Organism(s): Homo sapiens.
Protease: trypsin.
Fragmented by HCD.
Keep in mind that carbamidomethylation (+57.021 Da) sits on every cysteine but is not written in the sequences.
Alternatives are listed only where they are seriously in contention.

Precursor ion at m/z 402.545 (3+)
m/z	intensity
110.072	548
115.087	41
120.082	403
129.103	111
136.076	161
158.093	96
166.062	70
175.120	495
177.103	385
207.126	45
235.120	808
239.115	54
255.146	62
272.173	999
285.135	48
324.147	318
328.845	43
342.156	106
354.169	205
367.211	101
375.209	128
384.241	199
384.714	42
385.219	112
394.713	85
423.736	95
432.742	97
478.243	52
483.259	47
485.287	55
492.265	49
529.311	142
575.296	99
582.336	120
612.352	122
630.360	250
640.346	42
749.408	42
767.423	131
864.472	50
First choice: GFHPHTKEPR (secure, 99%)
Mods: none
Molecular formula: C54H80N18O14
Matched intensity: 79%
Order not shown by the fragments: G1-H3, K7-E8
Identified fragments: 110.072 -> imm. H | 120.082 -> imm. F | 158.093 -> y1-17 | 175.120 -> y1 | 177.103 -> a2 | 207.126 -> int. HP-28 | 235.120 -> int. HP | 239.115 -> int. HT | 255.146 -> y2-17 | 272.173 -> y2 | 285.135 -> int. FH | 324.147 -> b3-18 | 342.156 -> b3 | 367.211 -> int. HTK | 375.209 -> y6-18(2+) | 423.736 -> y7-18(2+) | 432.742 -> y7(2+) | 492.265 -> y8-18(2+) | 529.311 -> y4 | 612.352 -> y5-18 | 630.360 -> y5 | 749.408 -> y6-18 | 767.423 -> y6 | 864.472 -> y7